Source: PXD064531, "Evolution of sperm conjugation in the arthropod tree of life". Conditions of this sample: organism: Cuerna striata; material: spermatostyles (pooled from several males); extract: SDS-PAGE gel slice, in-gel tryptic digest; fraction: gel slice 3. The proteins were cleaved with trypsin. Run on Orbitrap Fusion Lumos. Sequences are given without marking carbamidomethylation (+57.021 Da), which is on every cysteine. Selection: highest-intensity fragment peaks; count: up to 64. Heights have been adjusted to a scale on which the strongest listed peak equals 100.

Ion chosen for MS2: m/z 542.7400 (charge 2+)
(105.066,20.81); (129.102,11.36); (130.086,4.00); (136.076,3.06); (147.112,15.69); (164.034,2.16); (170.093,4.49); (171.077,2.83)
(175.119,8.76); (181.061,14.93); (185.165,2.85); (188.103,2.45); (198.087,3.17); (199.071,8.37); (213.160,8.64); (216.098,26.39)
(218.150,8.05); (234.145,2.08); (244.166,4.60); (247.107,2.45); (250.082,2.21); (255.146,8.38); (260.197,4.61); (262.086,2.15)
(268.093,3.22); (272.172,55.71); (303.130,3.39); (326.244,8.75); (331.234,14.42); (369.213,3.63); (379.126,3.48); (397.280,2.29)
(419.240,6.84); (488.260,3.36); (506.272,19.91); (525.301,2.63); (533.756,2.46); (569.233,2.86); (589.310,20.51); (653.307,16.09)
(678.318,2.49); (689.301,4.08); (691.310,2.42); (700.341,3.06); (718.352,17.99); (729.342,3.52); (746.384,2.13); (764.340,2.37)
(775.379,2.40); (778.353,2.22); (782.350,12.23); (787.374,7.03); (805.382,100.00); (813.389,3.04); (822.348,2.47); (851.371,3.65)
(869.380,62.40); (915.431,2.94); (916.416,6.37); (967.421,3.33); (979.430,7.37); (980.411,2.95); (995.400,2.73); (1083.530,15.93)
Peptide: SQSEM[Oxidation]SFPR (99%)
Modified residues: oxidation on M5
Matched intensity: 63%
Backbone bonds with an ion: 7 of 8
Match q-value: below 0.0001
From protein: Uncharacterized protein (g.33526, A0A1B6EZ02)
Residues: 47-55
Neutral mass: 1083.465 Da
Order not fixed by the main ion series: S1-Q2
Fragment assignments:
y1 +R	175.119
y2 +P	272.172
y3 +F	419.240
y4 +S	506.272
y5 +M[Oxidation]	653.307
y6 +E	782.350
y7 +S	869.380
b2 +SQ	216.098
b3 +S	303.130
y2-NH3	255.146
y4-H2O	488.260
y5-CH4SO	589.310
y6-CH4SO	718.352
y6-H2O	764.340
y7-CH4SO	805.382
y7-H2O	851.371
y8-H2O	979.430
y8-NH3	980.411
b2-H2O	198.087
b2-NH3	199.071
a2	188.103